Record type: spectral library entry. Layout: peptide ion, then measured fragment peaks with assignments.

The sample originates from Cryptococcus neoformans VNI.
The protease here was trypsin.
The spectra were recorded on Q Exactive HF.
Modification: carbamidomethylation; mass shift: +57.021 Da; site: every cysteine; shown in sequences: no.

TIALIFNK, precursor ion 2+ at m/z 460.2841
56.050	38	?
60.045	19	?
69.045	16	?
70.029	11	?
70.066	56	?
72.081	136	?
74.061	59	a1
84.045	34	?
84.081	40	imm. K-NH3
86.097	422	imm. L/I
87.056	24	imm. N
99.055	32	?
101.071	51	?
110.071	19	?
117.066	30	?
120.081	51	imm. F
127.087	15	?
129.102	88	y1-H2O
130.065	34	?
130.086	15	y1-NH3
136.075	36	?
142.122	15	?
143.118	46	?
145.061	22	?
147.113	44	y1
157.133	18	int. IA-CO
159.091	60	?
167.055	12	?
169.097	12	?
169.133	16	?
173.128	15	?
175.119	18	?
185.128	35	int. IA
185.164	63	?
186.123	33	?
187.144	999	a2
197.128	20	b2-H2O
201.123	11	?
213.159	21	?
215.139	257	b2
216.113	20	?
226.118	13	?
227.175	11	int. LI
228.134	14	?
239.095	15	?
244.107	19	?
244.129	11	y2-NH3
260.196	15	?
261.155	64	y2
262.118	11	int. FN
286.175	68	b3
298.212	45	int. IAL
391.196	18	y3-NH3
399.260	16	b4
408.223	98	y3
412.265	12	?
448.218	12	?
483.303	16	?
521.306	57	y4
534.303	14	?
612.347	20	?
634.391	54	y5
705.428	266	y6
725.430	13	?
Confidence: almost certain

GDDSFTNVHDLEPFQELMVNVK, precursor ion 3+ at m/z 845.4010
70.066	745	imm. P
72.081	242	imm. V
84.045	125	imm. E-H2O
84.081	60	imm. K-NH3
86.097	355	imm. L/I
101.071	229	imm. Q
102.055	89	imm. E
110.071	62	imm. H
115.087	185	?
116.071	62	?
120.081	470	imm. F
127.050	263	?
129.102	57	y1-H2O
130.086	102	y1-NH3
136.076	62	?
145.061	193	a2
147.113	360	y1
173.056	529	b2
201.124	79	int. DL-CO
203.066	98	int. DS
214.118	59	int. NV
216.098	103	int. TN
217.133	622	int. PF-CO
217.144	66	?
228.134	129	?
229.118	69	int. DL
245.128	448	int. PF
246.181	125	y2
257.092	69	?
258.109	90	int. QE
262.155	156	?
276.134	100	int. FQ
288.082	390	b3
330.094	72	?
332.124	67	?
343.197	77	y3-NH3
357.103	177	b4-H2O
360.224	573	y3
373.187	520	int. PFQ
375.114	331	b4
459.152	58	?
459.292	505	y4
471.755	79	y8-H2O(2+)
476.176	95	?
480.762	99	y8(2+)
494.187	95	a5
495.219	118	int. HDLE
502.228	251	int. EPFQ
504.171	107	b5-H2O
522.182	154	b5
587.263	104	?
590.332	530	y5
594.309	80	y10-NH3(2+)
601.261	68	b11(2+)
602.823	999	y10(2+)
615.311	81	int. PFQEL
623.231	68	b6
656.777	59	b12-H2O(2+)
680.333	63	?
703.415	409	y6
713.806	95	?
809.377	64	?
832.456	197	y7
960.508	70	y8
Confidence: almost certain

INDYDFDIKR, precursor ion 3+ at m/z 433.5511
56.050	10	?
60.045	19	?
69.071	52	?
70.066	132	?
72.081	170	?
74.061	25	?
84.045	14	?
84.081	24	imm. K-NH3
86.097	999	imm. L/I
87.056	29	imm. N
88.040	27	imm. D
102.055	17	?
110.072	27	?
116.071	10	?
120.081	130	imm. F
129.103	63	?
131.082	32	?
136.076	104	imm. Y
147.113	32	?
157.097	18	?
157.134	17	?
159.077	14	?
173.092	14	?
173.129	22	?
175.119	62	y1
183.113	30	?
184.072	14	?
185.092	15	?
185.129	11	?
185.165	89	?
191.118	17	?
199.181	13	?
200.140	17	a2
201.124	23	?
202.082	30	int. ND-CO
208.653	18	y3(2+)
211.108	20	b2-NH3
213.160	42	?
228.135	34	b2
230.077	65	int. ND
235.108	22	?
251.103	72	int. DY-CO
279.098	28	int. DY
288.203	12	?
303.214	27	y2
339.701	23	y5(2+)
348.119	11	?
364.541	11	?
376.221	18	?
393.141	13	int. NDY
394.122	13	int. DYD
397.215	16	y6(2+)
416.298	31	y3
478.745	42	y7(2+)
531.326	33	y4
536.260	35	y8(2+)
546.308	38	?
584.767	48	y9-NH3(2+)
593.280	42	y9(2+)
601.823	11	?
678.394	36	y5
751.434	12	?
769.410	11	?
793.421	30	y6
Confidence: almost certain